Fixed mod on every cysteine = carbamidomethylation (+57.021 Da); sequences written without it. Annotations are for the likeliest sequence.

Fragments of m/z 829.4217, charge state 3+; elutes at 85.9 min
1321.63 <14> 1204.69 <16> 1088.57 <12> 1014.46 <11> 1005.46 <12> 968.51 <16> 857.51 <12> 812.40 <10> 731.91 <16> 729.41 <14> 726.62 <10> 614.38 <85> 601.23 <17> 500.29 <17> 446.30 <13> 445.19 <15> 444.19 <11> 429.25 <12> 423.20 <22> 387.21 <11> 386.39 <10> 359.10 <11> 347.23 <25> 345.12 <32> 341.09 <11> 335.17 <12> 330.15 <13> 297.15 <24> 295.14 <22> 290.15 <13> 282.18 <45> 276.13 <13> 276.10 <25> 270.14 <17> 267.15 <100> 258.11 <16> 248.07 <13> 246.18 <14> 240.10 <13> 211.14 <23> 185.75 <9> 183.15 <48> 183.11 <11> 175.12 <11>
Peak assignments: y2+ at 246.18 | a2+ at 267.15 | b2+ at 295.14 | y3+ at 347.23 | int(CLL) at 387.21 | b3+ at 423.20 | y8++ at 429.25 | y4+ at 446.30 | y6+ at 614.38 | y7+ at 729.41 | y8+ at 857.51 | y11+ at 1204.69
Top hit: FFQESCLLEQSFIKDPAVTVK (probable)
Modifications: only the fixed ones; Elemental formula: C114H176N26O34S; Monoisotopic mass: 2485.2563 Da; Bonds covered: 9 of 20; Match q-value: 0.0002; From protein: Elongation factor Ts (tsf, A0A0K2GC36); Location: 151-171; Species: Nitrospira moscoviensis; Precursor neutral mass: 2485.243 Da

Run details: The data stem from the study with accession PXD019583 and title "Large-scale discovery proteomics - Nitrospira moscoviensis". organism=Nitrospira moscoviensis. Sample details: run type: fraction series; strain: M-1; genome: NZ_CP011801.1; material: cells; medium: NOB mineral salts medium with nitrite; setting: membrane bioreactor, steady state; extract: soluble protein fraction, high pH reversed-phase fractionated; fraction: high pH fraction 7. Cleaved with trypsin. Instrument | Q Exactive.